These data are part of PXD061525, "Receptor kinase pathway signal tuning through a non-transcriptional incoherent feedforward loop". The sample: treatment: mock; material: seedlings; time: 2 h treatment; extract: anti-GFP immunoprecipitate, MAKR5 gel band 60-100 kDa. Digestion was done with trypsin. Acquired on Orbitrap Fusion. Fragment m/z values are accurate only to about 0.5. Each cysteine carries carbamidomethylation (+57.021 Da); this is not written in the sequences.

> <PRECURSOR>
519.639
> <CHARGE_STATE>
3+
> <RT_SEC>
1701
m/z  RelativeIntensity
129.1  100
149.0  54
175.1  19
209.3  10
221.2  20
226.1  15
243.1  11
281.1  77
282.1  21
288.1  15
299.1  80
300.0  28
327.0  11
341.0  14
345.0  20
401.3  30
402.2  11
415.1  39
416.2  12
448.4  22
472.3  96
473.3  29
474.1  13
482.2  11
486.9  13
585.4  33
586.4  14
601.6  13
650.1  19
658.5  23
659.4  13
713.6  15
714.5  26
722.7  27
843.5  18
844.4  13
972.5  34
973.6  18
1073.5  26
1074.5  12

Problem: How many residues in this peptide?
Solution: Residues: 13.

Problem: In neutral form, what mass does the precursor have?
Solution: Take the m/z, subtract 1.00728, multiply what remains by 3, and you get 1555.895 Da.

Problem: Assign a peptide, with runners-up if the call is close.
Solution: LKNKTEEEIALLR
Confidence in the match: very strong

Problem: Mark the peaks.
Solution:
  175.1 y1
  288.1 y2
  401.3 y3
  402.2 y3 13C
  472.3 y4
  473.3 y4 13C
  482.2 y12 3+
  486.9 y8 2+ or b8 2+
  585.4 y5 or b5
  601.6 y10 2+
  658.5 y11 2+
  713.6 y12-H2O 2+
  714.5 y6 or b6
  722.7 y12 2+
  843.5 y7 or b7
  972.5 y8 or b8
  1073.5 y9
  1074.5 y9 13C

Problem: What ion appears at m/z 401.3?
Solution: Assignment for m/z 401.3: y3, i.e. the last 3 residues (LLR), charge 1+.

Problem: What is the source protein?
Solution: Eukaryotic translation initiation factor 3 subunit L (Q8H152), residues 155 to 167 (not unique: other genes encoding it, 7).

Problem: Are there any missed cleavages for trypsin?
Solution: 2, namely after K2 and K4.